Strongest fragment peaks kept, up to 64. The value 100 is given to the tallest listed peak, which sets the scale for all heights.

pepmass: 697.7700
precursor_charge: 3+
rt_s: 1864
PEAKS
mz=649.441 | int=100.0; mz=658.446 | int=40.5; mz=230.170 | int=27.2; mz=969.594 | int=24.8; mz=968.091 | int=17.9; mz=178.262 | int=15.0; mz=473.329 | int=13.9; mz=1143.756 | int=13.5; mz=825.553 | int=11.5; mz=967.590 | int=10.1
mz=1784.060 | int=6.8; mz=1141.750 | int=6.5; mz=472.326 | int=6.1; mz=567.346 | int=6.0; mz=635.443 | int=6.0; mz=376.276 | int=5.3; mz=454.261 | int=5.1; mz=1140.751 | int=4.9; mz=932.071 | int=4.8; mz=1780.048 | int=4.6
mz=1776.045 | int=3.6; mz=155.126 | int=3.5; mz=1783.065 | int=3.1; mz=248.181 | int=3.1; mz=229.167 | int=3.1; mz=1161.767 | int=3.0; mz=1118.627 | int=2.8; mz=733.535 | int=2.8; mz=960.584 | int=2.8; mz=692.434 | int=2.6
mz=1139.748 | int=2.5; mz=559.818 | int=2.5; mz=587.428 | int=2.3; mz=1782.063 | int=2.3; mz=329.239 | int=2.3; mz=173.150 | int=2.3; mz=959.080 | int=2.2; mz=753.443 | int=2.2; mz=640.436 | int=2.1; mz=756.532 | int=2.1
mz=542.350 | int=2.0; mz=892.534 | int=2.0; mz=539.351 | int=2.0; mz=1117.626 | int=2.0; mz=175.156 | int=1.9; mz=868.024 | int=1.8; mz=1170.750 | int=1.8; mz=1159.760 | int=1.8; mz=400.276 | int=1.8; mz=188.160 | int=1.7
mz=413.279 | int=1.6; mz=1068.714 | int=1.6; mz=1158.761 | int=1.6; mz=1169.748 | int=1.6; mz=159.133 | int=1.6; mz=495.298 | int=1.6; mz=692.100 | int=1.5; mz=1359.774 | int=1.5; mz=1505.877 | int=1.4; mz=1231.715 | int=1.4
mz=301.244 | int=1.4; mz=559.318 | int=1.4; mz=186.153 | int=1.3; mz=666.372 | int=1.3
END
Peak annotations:
376.276	y1+ +K(tmt)
733.535	y2+ +K(tmt)
587.428	b1+ +(tmt)-K(tmt)
1117.626	b6+
559.318	b6++
692.100	p-NH3+++
230.170	cleaved tag
692.434	p-NH3+++ 13C
Best match: (tmt)-K(tmt)GQSEEIQK(tmt)K(tmt)
Confidence: high
Also possible: -
Modifications: a TMT 6/10/11-plex tag on the N-terminus, a TMT 6/10/11-plex tag on K1, a TMT 6/10/11-plex tag on K9 and a TMT 6/10/11-plex tag on K10
Chemical formula: C81[13C]16H167N19[15N]4O26
Calculated mass: 2090.2871 Da
Cleavages seen: 4 of 9
Precursor neutral mass: 2090.288 Da
Order not fixed by the main ion series: G2-E6, I7-Q8

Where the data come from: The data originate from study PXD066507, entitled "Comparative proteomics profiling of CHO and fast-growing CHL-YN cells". Sample: Cricetulus griseus. Sample conditions: tmt channels: CHO-K1-IgG cells, CHL-YN-IgG cells, lung tissue (triplicates); fraction: 12. Protease: trypsin. Which instrument and fragmentation? Orbitrap Fusion Lumos and HCD.